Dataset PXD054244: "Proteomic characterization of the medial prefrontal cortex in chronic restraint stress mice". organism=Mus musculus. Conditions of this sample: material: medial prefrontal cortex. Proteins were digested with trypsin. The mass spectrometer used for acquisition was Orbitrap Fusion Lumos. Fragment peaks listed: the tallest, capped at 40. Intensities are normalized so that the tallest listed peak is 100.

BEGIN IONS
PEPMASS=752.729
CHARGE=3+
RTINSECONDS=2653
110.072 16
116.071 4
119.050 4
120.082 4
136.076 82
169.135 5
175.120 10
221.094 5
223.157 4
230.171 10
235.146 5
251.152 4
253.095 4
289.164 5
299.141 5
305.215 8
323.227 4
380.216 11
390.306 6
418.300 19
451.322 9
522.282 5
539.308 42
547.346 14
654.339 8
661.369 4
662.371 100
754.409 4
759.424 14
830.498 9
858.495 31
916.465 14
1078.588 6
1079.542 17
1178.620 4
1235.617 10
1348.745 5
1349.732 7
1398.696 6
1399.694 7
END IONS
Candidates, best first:
1. [+304.2071]-IEDPVYGVYYVDHINR (confident, 99%)
PTMs: a TMTpro tag on the N-terminus
Formula: C98[13C]7H155N23[15N]2O30
Calculated mass: 2255.1547 Da
Bond coverage: 13 of 15
Species: Mus musculus
Observed mass: 2255.165 Da
Peaks accounted for: immonium H (110.07) | immonium Y (136.08) | y1 (175.12) | int(YG) (221.09) | int(HI-CO) (223.16) | int(HI) (251.15) | int(DH) (253.10) | y2 (289.16) | whole tag (305.22) | a1 (390.31) | b1 (418.30) | y4-NH3 (522.28) | y4 (539.31) | b2 (547.35) | y5 (654.34) | b3 (662.37) | b4 (759.42) | a5 (830.50) | b5 (858.50) | y7 (916.47) | b7 (1078.59) | y8 (1079.54) | y9 (1178.62) | y10 (1235.62) | y11 (1398.70) | y11 isotope (1399.69)